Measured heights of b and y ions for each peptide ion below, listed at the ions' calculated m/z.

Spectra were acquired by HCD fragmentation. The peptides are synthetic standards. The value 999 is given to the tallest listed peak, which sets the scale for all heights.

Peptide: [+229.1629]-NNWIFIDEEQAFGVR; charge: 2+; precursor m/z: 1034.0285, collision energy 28
> m=175.119 i=330 (y1)
> m=274.187 i=20 (y2)
> m=331.209 i=100 (y3)
> m=344.213 i=370 (b1)
> m=458.256 i=500 (b2)
> m=478.277 i=70 (y4)
> m=549.314 i=110 (y5)
> m=644.335 i=699 (b3)
> m=677.373 i=310 (y6)
> m=757.419 i=809 (b4)
> m=806.416 i=280 (y7)
> m=904.488 i=450 (b5)
> m=935.458 i=959 (y8)
> m=1017.572 i=370 (b6)
> m=1050.485 i=370 (y9)
> m=1132.599 i=609 (b7)
> m=1163.569 i=300 (y10)
> m=1261.641 i=170 (b8)
> m=1310.638 i=999 (y11)
> m=1390.684 i=190 (b9)
> m=1423.722 i=460 (y12)
> m=1518.743 i=90 (b10)
> m=1589.780 i=80 (b11)
> m=1609.801 i=220 (y13)
> m=1723.844 i=190 (y14)
> m=1736.848 i=40 (b12)
> m=1892.938 i=90 (b14)

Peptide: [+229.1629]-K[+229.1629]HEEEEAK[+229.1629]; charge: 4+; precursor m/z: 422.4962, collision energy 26
> m=224.160 i=110 (y2^2)
> m=285.181 i=100 (b3^3)
> m=294.218 i=30 (b1^2)
> m=328.196 i=609 (b4^3)
> m=362.747 i=509 (b2^2)
> m=371.210 i=879 (b5^3)
> m=376.276 i=969 (y1)
> m=414.224 i=639 (b6^3)
> m=427.268 i=390 (b3^2)
> m=437.903 i=170 (b7^3)
> m=447.313 i=999 (y2)
> m=491.790 i=719 (b4^2)
> m=556.311 i=839 (b5^2)
> m=576.355 i=320 (y3)
> m=620.832 i=619 (b6^2)
> m=705.398 i=120 (y4)

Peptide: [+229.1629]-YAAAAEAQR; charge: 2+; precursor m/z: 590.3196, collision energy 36
> m=175.119 i=999 (y1)
> m=374.215 i=629 (y3)
> m=393.234 i=500 (b1)
> m=464.271 i=480 (b2)
> m=535.308 i=320 (b3)
> m=606.345 i=490 (b4)
> m=645.331 i=180 (y6)
> m=677.382 i=440 (b5)
> m=716.369 i=210 (y7)
> m=787.406 i=350 (y8)
> m=806.425 i=519 (b6)
> m=877.462 i=190 (b7)

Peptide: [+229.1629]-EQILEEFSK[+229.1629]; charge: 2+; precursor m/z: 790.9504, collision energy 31
> m=359.213 i=699 (b1)
> m=376.276 i=420 (y1)
> m=463.308 i=509 (y2)
> m=487.271 i=729 (b2)
> m=600.355 i=929 (b3)
> m=610.376 i=669 (y3)
> m=713.440 i=759 (b4)
> m=739.419 i=679 (y4)
> m=842.482 i=689 (b5)
> m=868.461 i=679 (y5)
> m=971.525 i=569 (b6)
> m=981.545 i=999 (y6)
> m=1094.630 i=370 (y7)
> m=1118.593 i=290 (b7)
> m=1205.625 i=320 (b8)
> m=1222.688 i=400 (y8)

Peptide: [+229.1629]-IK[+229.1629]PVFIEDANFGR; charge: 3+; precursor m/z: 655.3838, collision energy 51
> m=175.119 i=569 (y1)
> m=232.140 i=190 (y2)
> m=343.254 i=569 (b1)
> m=350.760 i=420 (b2^2)
> m=379.209 i=140 (y3)
> m=399.286 i=100 (b3^2)
> m=448.820 i=420 (b4^2)
> m=493.252 i=100 (y4)
> m=522.354 i=310 (b5^2)
> m=564.289 i=999 (y5)
> m=578.897 i=60 (b6^2)
> m=643.418 i=50 (b7^2)
> m=679.316 i=180 (y6)
> m=700.512 i=140 (b2)
> m=700.931 i=70 (b8^2)
> m=797.565 i=20 (b3)
> m=808.358 i=90 (y7)
> m=896.633 i=40 (b4)
> m=921.442 i=70 (y8)
> m=1043.702 i=30 (b5)
> m=1068.511 i=50 (y9)
> m=1167.579 i=20 (y10)
> m=1264.632 i=70 (y11)

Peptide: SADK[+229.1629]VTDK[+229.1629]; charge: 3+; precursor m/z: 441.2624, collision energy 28
> m=159.076 i=260 (b2)
> m=274.103 i=190 (b3)
> m=316.184 i=270 (b4^2)
> m=365.718 i=30 (b5^2)
> m=376.276 i=480 (y1)
> m=416.242 i=30 (b6^2)
> m=491.303 i=539 (y2)
> m=524.842 i=130 (y5^2)
> m=582.355 i=220 (y6^2)
> m=592.350 i=999 (y3)
> m=631.361 i=440 (b4)
> m=691.419 i=140 (y4)

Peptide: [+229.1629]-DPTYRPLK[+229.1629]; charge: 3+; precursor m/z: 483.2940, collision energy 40
> m=293.710 i=60 (y3^2)
> m=345.197 i=919 (b1)
> m=371.760 i=20 (y4^2)
> m=376.276 i=500 (y1)
> m=431.735 i=100 (b5^2)
> m=442.250 i=70 (b2)
> m=453.292 i=30 (y5^2)
> m=480.261 i=10 (b6^2)
> m=489.360 i=190 (y2)
> m=503.816 i=30 (y6^2)
> m=543.298 i=310 (b3)
> m=552.342 i=999 (y7^2)
> m=586.413 i=679 (y3)
> m=706.361 i=80 (b4)

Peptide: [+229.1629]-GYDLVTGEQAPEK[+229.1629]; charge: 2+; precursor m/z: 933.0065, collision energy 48
> m=287.192 i=170 (b1)
> m=376.276 i=170 (y1)
> m=450.255 i=100 (b2)
> m=505.318 i=40 (y2)
> m=565.282 i=999 (b3)
> m=602.371 i=160 (y3)
> m=673.408 i=40 (y4)
> m=678.366 i=220 (b4)
> m=777.434 i=70 (b5)
> m=878.482 i=20 (b6)
> m=935.504 i=20 (b7)
> m=1064.546 i=20 (b8)

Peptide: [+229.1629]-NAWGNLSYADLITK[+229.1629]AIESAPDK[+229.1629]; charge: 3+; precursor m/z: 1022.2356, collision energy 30
> m=344.213 i=200 (b1)
> m=376.276 i=999 (y1)
> m=415.250 i=200 (b2)
> m=588.355 i=533 (y3)
> m=601.330 i=200 (b3)
> m=659.393 i=200 (y4)
> m=746.425 i=333 (y5)
> m=759.451 i=200 (y10^2)
> m=872.535 i=266 (y12^2)
> m=875.467 i=333 (y6)
> m=885.478 i=200 (b6)
> m=988.551 i=200 (y7)
> m=1003.559 i=200 (b14^2)
> m=1039.078 i=200 (b15^2)
> m=1059.588 i=133 (y8)
> m=1095.620 i=200 (b16^2)
> m=1160.141 i=200 (b17^2)
> m=1203.657 i=266 (b18^2)
> m=1204.178 i=333 (y18^2)
> m=1232.689 i=133 (y19^2)
> m=1239.176 i=133 (b19^2)
> m=1345.215 i=266 (b21^2)

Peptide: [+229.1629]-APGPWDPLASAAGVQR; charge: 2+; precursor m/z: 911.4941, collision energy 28
> m=175.119 i=70 (y1)
> m=301.207 i=869 (b1)
> m=303.178 i=20 (y2)
> m=398.260 i=30 (b2)
> m=455.282 i=80 (b3)
> m=459.267 i=20 (y4)
> m=530.305 i=20 (y5)
> m=601.342 i=20 (y6)
> m=684.357 i=50 (y13^2)
> m=688.374 i=50 (y7)
> m=712.868 i=20 (y14^2)
> m=738.414 i=30 (b5)
> m=759.411 i=40 (y8)
> m=761.394 i=779 (y15^2)
> m=853.441 i=779 (b6)
> m=969.548 i=999 (y10)
> m=1063.577 i=20 (b8)
> m=1084.575 i=40 (y11)
> m=1134.615 i=20 (b9)
> m=1367.707 i=20 (y13)
> m=1424.728 i=20 (y14)
> m=1521.781 i=160 (y15)